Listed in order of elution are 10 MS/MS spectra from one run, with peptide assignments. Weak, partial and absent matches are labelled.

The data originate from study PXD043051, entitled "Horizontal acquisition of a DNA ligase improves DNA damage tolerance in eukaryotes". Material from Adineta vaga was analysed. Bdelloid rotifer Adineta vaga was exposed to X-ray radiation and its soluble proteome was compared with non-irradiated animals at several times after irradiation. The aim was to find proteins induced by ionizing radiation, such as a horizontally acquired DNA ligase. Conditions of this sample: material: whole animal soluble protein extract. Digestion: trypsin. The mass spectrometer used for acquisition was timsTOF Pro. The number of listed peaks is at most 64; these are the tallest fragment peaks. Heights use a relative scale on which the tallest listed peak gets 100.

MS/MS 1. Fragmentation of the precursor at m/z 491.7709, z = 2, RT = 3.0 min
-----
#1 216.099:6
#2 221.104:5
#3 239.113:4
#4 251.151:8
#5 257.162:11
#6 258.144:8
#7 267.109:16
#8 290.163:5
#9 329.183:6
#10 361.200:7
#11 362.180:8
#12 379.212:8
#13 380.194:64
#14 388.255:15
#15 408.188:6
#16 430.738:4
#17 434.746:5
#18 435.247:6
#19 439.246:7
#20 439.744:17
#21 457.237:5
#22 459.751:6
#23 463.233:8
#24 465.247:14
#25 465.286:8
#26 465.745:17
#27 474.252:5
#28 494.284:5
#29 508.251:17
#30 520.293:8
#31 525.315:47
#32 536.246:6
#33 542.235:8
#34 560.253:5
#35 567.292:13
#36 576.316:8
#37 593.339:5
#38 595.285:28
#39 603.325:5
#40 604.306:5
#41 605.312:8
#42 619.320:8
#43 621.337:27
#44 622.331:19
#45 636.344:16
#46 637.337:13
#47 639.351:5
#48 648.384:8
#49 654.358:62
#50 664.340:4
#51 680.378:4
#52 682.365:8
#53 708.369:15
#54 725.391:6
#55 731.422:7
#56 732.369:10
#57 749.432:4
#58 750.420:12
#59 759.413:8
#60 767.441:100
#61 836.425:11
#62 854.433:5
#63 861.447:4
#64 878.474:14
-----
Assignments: 216.099 -> b2, 239.113 -> EH-CO internal, 251.151 -> HI internal, 257.162 -> y2-H2O, 258.144 -> y2-NH3, 267.109 -> EH internal, 329.183 -> b3, 362.180 -> IEH-H2O internal, 379.212 -> HIQ internal, 380.194 -> IEH internal, 388.255 -> y3, 439.246 -> y7-H2O^2+, 439.744 -> y7-NH3^2+, 508.251 -> QIEH internal, 525.315 -> y4, 567.292 -> a5, 595.285 -> b5, 636.344 -> y5-H2O, 637.337 -> y5-NH3, 654.358 -> y5, 680.378 -> a6, 708.369 -> b6, 749.432 -> y6-H2O, 750.420 -> y6-NH3, 767.441 -> y6, 836.425 -> b7, 878.474 -> y7-NH3
Possible identities:
1) SQIEHIQK, probability 95%
Theoretical neutral mass: 981.5243 Da
Matched intensity: 65%
Bond coverage: 6 of 7
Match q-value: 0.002
Precursor neutral mass: 981.527 Da

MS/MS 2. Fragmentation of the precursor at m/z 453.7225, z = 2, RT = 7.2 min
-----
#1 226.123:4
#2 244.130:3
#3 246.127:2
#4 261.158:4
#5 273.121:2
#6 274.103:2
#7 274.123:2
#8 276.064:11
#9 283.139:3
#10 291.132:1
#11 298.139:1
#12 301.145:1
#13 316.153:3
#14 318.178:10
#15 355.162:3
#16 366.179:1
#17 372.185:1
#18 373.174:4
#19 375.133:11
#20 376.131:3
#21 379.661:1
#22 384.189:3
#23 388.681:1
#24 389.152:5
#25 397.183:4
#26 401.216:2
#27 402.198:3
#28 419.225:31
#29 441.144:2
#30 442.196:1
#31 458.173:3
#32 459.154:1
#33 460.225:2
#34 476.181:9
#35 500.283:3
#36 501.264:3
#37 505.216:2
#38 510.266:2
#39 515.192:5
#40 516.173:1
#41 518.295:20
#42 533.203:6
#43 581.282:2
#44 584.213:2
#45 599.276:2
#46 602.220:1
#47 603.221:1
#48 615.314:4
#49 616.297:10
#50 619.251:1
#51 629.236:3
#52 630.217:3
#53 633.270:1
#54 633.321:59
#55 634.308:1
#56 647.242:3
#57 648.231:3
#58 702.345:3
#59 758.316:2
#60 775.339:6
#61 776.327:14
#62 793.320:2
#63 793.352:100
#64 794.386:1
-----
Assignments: 244.130 -> y2-NH3, 246.127 -> a2, 261.158 -> y2, 273.121 -> TGN internal, 274.123 -> b2, 276.064 -> C[Carbamidomethyl]D internal, 298.139 -> DVT-H2O internal, 301.145 -> y3-NH3, 316.153 -> DVT internal, 318.178 -> y3, 373.174 -> DVTG internal, 375.133 -> C[Carbamidomethyl]DV internal, 389.152 -> b3, 397.183 -> y7^2+, 401.216 -> y4-H2O, 402.198 -> y4-NH3, 419.225 -> y4, 476.181 -> C[Carbamidomethyl]DVT internal, 500.283 -> y5-H2O, 501.264 -> y5-NH3, 518.295 -> y5, 615.314 -> y6-H2O, 616.297 -> y6-NH3, 633.321 -> y6, 775.339 -> y7-H2O, 776.327 -> y7-NH3, 793.352 -> y7
Possible identities:
1) IC[Carbamidomethyl]DVTGNK, probability 95%
Theoretical neutral mass: 905.4277 Da
Matched intensity: 80%
Bond coverage: 6 of 7
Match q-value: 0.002
Precursor neutral mass: 905.430 Da

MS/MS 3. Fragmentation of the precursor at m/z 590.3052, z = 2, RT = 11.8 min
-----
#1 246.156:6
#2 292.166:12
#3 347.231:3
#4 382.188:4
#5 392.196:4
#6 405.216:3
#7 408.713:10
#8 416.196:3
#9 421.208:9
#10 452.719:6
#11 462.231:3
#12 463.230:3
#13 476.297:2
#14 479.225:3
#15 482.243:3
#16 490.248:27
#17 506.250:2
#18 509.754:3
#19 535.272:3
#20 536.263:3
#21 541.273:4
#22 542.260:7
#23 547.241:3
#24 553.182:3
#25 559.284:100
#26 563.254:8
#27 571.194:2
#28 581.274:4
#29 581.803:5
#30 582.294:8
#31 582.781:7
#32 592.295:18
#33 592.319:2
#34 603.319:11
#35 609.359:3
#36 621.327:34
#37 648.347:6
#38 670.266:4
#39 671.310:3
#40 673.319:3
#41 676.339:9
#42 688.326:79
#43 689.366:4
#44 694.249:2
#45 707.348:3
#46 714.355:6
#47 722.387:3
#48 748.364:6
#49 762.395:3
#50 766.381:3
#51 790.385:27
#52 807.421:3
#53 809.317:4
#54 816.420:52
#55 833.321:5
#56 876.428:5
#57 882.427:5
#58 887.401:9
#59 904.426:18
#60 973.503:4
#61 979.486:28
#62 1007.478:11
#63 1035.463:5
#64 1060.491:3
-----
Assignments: 246.156 -> y2, 292.166 -> YK internal, 408.713 -> y7^2+, 421.208 -> YKE internal, 462.231 -> y4, 490.248 -> y8^2+, 541.273 -> y5-H2O, 542.260 -> y5-NH3, 559.284 -> y5, 603.319 -> b5-H2O, 621.327 -> b5, 688.326 -> y6, 816.420 -> y7, 979.486 -> y8
Possible identities:
1) SLYKEPSEAR, probability 98%
Theoretical neutral mass: 1178.5932 Da
Matched intensity: 59%
Bond coverage: 6 of 9
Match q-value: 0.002
Precursor neutral mass: 1178.596 Da
Probably mixed in: TDGC[Carbamidomethyl]HVYLSK (2+), giving 347.231 -> y3, 571.194 -> b5, 609.359 -> y5, 670.266 -> b6, 833.321 -> b7

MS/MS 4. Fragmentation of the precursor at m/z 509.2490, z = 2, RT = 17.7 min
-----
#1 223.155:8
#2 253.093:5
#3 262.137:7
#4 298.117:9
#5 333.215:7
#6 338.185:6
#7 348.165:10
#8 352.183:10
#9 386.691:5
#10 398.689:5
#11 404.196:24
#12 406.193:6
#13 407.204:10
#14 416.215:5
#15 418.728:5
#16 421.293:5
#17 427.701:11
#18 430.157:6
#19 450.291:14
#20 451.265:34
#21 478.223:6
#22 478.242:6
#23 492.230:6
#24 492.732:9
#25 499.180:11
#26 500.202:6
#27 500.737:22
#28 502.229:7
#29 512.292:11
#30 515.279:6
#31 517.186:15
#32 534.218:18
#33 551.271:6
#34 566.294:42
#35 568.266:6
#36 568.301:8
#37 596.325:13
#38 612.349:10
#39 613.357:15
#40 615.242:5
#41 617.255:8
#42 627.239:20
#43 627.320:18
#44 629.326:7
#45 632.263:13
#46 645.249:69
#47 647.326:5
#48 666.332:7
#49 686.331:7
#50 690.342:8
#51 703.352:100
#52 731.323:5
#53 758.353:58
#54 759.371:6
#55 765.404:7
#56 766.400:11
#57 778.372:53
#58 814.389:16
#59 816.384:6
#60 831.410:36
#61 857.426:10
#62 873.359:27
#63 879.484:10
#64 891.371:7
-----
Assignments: 298.117 -> b2-NH3, 338.185 -> y2, 352.183 -> y5^2+, 407.204 -> y6-H2O^2+, 416.215 -> y6^2+, 451.265 -> y3, 500.737 -> prec-NH3^2+, 566.294 -> y4, 686.331 -> y5-NH3, 703.352 -> y5, 814.389 -> y6-NH3, 831.410 -> y6
Possible identities:
1) WQHDLYR, probability 85%
Theoretical neutral mass: 1016.4828 Da
Matched intensity: 32%
Bond coverage: 5 of 6
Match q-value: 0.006
Precursor neutral mass: 1016.483 Da

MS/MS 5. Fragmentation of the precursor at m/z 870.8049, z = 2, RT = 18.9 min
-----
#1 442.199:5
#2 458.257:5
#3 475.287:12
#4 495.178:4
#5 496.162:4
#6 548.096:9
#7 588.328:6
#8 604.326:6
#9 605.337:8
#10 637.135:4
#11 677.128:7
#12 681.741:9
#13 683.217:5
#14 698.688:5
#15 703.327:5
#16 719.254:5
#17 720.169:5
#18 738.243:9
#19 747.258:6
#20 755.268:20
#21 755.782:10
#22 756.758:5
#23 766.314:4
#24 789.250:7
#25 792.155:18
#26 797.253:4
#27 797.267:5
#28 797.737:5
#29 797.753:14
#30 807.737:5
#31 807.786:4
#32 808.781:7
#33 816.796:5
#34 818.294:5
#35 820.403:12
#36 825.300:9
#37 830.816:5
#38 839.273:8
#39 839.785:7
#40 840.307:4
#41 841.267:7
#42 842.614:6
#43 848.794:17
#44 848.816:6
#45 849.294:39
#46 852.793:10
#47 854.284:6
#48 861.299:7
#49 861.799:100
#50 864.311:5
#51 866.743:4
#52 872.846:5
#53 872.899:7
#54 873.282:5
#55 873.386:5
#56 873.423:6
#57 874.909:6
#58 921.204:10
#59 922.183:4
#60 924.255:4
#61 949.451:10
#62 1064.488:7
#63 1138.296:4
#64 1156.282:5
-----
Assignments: none
Possible identities: no reliable match
Precursor neutral mass: 1739.595 Da

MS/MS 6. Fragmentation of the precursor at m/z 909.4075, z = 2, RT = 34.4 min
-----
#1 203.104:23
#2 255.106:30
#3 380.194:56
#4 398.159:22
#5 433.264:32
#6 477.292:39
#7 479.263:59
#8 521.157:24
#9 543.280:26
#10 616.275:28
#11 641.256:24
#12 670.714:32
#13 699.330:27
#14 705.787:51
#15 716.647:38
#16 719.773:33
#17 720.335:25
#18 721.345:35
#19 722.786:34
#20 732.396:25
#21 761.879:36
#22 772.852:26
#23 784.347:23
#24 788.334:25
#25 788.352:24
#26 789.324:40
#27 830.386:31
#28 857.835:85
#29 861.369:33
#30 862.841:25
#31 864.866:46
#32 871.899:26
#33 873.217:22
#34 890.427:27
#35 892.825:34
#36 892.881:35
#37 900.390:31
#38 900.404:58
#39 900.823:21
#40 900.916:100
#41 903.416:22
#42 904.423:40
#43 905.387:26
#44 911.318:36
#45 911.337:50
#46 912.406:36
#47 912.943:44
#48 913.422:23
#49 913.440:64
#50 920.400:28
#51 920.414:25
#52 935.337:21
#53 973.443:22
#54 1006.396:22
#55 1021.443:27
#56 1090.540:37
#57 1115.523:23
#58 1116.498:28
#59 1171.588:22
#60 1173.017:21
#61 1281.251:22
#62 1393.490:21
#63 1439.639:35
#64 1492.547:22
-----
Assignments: none
Possible identities: no peptide assigned
Precursor neutral mass: 1816.800 Da

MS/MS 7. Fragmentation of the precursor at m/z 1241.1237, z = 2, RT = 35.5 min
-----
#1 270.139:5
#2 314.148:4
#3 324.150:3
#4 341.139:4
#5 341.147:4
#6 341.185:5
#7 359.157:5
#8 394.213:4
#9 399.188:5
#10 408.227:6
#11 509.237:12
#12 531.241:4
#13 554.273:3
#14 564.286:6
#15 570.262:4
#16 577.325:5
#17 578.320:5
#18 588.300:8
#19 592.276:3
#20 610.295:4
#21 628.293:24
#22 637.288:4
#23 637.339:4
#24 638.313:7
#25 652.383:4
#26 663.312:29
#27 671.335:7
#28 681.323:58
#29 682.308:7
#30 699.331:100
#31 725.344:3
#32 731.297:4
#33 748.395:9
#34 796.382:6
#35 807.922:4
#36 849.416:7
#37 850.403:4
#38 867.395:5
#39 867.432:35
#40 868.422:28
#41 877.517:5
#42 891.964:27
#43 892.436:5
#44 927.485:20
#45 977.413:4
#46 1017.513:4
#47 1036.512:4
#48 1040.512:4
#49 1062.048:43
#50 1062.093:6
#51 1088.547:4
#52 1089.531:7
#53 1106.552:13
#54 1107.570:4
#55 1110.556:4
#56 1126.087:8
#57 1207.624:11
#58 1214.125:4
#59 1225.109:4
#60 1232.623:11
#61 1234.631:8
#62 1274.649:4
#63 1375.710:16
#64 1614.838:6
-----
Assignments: none
Possible identities: unknown
Precursor neutral mass: 2480.233 Da

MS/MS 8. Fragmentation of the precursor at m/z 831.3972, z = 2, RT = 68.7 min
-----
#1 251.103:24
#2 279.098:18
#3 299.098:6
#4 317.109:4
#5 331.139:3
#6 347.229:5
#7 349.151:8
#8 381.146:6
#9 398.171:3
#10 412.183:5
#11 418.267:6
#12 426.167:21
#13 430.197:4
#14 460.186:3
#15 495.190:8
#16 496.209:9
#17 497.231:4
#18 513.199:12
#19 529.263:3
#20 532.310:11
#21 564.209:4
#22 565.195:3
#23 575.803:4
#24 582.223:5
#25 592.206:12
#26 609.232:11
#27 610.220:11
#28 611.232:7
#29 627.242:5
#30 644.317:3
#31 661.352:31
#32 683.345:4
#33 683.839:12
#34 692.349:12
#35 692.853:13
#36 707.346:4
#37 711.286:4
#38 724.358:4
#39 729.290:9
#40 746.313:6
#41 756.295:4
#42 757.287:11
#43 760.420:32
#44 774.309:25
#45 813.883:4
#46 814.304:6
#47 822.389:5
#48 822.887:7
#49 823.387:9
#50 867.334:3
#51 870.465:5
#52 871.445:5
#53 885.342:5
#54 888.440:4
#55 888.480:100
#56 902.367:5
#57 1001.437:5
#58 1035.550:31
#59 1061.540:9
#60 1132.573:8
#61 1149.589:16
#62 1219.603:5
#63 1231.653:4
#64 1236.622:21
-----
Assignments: none
Possible identities: not identified
Precursor neutral mass: 1660.780 Da
A peptide near this m/z would explain some peaks: NDSIVAGGGAIEMALSR (2+), giving 317.109 -> b3, 529.263 -> b5, 1061.540 -> y11, 1132.573 -> y12, 1231.653 -> y13

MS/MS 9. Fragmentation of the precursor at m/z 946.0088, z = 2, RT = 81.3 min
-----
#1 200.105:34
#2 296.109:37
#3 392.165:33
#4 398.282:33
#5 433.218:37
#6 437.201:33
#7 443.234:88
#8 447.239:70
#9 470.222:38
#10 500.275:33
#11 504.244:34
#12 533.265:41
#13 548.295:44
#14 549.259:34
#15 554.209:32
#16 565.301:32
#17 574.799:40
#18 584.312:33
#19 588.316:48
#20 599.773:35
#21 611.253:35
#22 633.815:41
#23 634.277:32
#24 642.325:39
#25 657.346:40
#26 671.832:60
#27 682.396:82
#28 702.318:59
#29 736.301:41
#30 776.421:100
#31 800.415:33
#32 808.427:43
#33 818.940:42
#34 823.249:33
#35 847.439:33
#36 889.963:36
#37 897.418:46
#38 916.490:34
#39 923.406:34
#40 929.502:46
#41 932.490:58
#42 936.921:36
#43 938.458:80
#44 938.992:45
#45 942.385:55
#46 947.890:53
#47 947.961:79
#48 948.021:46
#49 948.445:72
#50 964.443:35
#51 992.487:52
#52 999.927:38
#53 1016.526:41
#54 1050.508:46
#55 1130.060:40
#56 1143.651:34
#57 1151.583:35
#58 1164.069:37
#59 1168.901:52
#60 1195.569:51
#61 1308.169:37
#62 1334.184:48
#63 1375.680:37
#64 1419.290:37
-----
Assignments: none
Possible identities: no reliable match
Precursor neutral mass: 1890.003 Da

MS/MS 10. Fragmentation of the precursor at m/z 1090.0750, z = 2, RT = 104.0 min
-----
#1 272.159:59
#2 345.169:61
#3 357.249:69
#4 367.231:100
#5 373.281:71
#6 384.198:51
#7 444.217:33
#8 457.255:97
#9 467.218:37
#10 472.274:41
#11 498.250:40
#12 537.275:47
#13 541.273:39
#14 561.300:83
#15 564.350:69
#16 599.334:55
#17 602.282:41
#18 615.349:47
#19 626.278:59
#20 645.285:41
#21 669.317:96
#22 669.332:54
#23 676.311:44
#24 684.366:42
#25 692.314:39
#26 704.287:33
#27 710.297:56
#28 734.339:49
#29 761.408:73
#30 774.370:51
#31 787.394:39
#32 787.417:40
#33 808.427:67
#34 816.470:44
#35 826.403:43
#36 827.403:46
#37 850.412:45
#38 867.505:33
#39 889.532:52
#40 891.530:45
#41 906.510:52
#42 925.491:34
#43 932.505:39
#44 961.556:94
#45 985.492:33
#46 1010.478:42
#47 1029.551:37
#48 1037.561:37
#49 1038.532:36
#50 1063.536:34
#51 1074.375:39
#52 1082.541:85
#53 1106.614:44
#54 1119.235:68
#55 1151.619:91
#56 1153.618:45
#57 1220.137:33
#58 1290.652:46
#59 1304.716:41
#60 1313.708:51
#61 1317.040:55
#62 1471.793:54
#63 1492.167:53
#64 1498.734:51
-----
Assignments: 457.255 -> b4, 561.300 -> y5, 669.332 -> b6-H2O, 761.408 -> y7, 1037.561 -> y9, 1151.619 -> y10
Possible identities:
1) [Acetyl]-MLGITEVIENLYISGLESR, probability 55%
Precursor neutral mass: 2178.135 Da